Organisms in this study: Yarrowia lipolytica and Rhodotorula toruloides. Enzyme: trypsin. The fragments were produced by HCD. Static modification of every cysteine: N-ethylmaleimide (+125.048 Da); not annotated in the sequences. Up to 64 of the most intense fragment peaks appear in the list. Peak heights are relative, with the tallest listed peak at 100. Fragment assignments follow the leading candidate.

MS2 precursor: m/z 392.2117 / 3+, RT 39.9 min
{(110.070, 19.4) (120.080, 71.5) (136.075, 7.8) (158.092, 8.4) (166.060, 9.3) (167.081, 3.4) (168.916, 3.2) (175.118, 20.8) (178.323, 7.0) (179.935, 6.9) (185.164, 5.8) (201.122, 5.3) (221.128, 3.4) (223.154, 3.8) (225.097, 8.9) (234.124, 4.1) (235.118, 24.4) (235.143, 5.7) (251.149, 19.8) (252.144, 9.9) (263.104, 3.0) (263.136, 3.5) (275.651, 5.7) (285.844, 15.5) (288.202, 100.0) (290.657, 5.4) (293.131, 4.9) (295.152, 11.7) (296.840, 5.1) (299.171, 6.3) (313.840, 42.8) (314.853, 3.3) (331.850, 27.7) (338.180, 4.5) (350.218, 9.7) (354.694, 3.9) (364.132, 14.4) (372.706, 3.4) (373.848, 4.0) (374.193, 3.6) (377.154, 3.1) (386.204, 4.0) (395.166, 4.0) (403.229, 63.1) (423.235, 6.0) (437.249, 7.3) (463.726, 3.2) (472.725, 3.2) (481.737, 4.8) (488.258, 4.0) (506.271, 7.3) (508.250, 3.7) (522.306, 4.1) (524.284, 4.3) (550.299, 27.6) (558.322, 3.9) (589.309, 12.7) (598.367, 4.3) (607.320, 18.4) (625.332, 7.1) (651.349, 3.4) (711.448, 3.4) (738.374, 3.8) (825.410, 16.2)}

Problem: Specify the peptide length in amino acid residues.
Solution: Residue count: 10.

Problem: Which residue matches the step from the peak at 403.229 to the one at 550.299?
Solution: The residue matching the gap of 147.070 is phenylalanine (F), residue mass 147.068.

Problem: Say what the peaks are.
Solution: 110.070 -> Imm-H | 120.080 -> Imm-F | 158.092 -> y(1)-17 | 175.118 -> y(1) | 185.164 -> a(2) | 223.154 -> int. LH-28 | 225.097 -> int. HS | 251.149 -> int. LH | 263.104 -> int. FD | 275.651 -> y(4)^2 | 288.202 -> y(2) | 338.180 -> int. LHS | 350.218 -> b(3) | 386.204 -> parent-18^3 | 403.229 -> y(3) | 437.249 -> b(4) | 472.725 -> y(8)-18^2 | 481.737 -> y(8)^2 | 506.271 -> b(5)-18 | 524.284 -> b(5) | 550.299 -> y(4) | 607.320 -> b(6)-18 | 625.332 -> b(6) | 651.349 -> y(5) | 738.374 -> y(6) | 825.410 -> y(7)

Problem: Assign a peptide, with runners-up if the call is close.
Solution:
#1 VLHSSTFDLR (99%)

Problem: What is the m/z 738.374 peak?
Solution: m/z 738.374 is assigned as y(6), that is, the last 6 residues (STFDLR), charge 1+.

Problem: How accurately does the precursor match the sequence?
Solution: Error -0.8 ppm vs. calculated m/z 392.2120.

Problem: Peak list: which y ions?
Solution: y1, y2, y3, y4, y5, y6, y7 and y8.